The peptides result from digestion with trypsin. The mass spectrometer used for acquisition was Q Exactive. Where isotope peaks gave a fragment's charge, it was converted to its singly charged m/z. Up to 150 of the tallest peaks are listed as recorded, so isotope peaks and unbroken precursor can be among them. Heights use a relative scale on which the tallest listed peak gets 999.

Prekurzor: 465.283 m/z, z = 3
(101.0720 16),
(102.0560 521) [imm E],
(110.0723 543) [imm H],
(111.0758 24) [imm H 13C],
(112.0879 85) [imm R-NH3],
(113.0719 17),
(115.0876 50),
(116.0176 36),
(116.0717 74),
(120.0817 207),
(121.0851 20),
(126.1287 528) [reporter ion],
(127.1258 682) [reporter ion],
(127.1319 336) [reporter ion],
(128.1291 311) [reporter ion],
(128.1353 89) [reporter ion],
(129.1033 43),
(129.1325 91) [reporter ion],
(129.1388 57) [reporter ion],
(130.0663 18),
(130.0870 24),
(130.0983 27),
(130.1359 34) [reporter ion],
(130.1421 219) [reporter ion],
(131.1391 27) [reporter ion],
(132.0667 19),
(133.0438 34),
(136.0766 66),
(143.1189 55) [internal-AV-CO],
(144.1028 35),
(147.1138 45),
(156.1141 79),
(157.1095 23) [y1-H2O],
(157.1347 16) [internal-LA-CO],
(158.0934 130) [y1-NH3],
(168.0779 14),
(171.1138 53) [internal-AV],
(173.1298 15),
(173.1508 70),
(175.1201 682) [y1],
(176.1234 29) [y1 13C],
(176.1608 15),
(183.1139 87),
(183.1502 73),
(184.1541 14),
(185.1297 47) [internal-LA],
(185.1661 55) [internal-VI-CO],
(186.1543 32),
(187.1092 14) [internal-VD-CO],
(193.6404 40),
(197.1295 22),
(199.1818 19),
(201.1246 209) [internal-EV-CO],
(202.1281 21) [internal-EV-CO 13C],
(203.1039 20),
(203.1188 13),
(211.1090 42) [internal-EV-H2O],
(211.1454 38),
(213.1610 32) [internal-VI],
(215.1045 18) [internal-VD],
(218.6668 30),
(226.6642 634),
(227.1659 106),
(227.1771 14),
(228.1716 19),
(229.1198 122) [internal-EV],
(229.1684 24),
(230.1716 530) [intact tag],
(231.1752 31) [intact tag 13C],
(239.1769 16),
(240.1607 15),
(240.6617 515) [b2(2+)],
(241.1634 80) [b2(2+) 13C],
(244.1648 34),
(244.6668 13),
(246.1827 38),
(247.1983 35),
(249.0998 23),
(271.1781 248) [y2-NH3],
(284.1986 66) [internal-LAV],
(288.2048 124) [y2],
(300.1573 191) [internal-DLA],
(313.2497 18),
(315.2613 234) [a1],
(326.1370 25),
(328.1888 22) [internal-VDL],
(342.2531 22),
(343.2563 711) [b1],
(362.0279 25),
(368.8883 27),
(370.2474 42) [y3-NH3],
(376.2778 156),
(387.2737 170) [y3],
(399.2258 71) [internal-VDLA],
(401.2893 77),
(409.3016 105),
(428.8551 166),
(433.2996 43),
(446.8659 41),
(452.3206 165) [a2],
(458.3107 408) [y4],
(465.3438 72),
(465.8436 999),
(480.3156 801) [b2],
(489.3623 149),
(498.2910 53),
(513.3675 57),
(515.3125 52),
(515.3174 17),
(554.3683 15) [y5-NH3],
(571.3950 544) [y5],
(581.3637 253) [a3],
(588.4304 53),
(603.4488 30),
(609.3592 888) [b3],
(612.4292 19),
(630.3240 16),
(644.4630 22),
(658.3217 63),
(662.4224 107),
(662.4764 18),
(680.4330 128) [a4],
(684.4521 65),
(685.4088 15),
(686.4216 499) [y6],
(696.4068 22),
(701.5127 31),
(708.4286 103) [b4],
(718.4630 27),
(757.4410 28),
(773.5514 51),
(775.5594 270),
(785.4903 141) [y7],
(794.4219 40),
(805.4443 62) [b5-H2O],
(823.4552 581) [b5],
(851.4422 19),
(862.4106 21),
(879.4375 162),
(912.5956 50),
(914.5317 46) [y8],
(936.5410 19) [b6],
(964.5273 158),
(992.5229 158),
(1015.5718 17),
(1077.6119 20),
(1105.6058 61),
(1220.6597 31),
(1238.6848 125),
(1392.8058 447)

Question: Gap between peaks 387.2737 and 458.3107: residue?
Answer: gap=71.0370; residue=alanine (A); residue mass=71.0371

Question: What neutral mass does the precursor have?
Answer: With 1.00728 as the proton mass, (m/z − 1.00728) × 3 = 1392.827 Da.

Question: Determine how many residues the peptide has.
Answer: Number of residues: 10.

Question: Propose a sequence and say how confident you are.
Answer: {"(+229.16)-LHEVDLAVIR": "99%"}

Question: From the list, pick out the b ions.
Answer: b1, b2, b3, b4, b5 and b6.

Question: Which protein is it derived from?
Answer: L-Alanine-DL-glutamate epimerase (menC, Q0K9U4), residues 169 to 178.

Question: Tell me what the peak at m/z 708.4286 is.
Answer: Peak m/z 708.4286 -> b4: the first 4 residues (LHEV), charge 1+.